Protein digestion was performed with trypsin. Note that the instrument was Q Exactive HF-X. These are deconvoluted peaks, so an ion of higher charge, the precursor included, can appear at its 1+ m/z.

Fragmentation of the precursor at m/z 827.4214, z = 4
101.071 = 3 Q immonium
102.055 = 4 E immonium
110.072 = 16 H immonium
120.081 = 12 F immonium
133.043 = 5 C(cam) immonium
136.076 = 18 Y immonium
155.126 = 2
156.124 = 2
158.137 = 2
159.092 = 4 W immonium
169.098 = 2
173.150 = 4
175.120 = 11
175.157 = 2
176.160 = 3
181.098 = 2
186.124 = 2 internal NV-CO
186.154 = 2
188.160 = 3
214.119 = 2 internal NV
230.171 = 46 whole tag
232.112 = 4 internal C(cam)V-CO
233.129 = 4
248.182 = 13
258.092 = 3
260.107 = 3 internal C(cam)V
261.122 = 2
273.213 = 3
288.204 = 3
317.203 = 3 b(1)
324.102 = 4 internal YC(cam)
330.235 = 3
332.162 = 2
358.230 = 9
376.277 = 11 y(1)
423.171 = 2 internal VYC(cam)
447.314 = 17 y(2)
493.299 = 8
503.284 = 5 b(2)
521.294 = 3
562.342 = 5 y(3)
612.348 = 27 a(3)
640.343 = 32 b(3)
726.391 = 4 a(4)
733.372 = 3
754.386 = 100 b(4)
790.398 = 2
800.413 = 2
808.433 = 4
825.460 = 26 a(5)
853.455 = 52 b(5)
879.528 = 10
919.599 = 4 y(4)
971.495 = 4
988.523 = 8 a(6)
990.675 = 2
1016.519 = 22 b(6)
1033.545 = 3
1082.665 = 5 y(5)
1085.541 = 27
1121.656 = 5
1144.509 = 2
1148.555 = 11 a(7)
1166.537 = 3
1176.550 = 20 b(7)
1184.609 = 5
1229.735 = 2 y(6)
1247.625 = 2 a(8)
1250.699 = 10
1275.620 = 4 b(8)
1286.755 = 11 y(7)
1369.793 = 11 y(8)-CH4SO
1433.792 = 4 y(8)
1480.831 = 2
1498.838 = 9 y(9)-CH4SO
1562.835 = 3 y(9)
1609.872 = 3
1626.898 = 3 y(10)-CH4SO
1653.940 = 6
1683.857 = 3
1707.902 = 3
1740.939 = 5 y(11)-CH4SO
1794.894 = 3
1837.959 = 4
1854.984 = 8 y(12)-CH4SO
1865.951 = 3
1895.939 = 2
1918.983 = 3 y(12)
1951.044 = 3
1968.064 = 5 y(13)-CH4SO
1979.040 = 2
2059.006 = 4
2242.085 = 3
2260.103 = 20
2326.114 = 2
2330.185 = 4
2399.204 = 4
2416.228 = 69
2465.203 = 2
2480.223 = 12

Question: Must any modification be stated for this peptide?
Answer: Yes, it has a TMT 6/10/11-plex tag on the N-terminus, carbamidomethylation on C7, oxidation on M14, a TMT 6/10/11-plex tag on K18 and a TMT 6/10/11-plex tag on K21.

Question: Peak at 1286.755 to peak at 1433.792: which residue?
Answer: gap=147.037; residue=methionine (M) with oxidation; residue mass=147.035

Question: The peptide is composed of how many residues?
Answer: 21 residues in total.

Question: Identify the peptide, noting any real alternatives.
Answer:
1) (tmt)-SWHNVYC(cam)VINNQEM(ox)GFYK(tmt)DAK(tmt) [99%]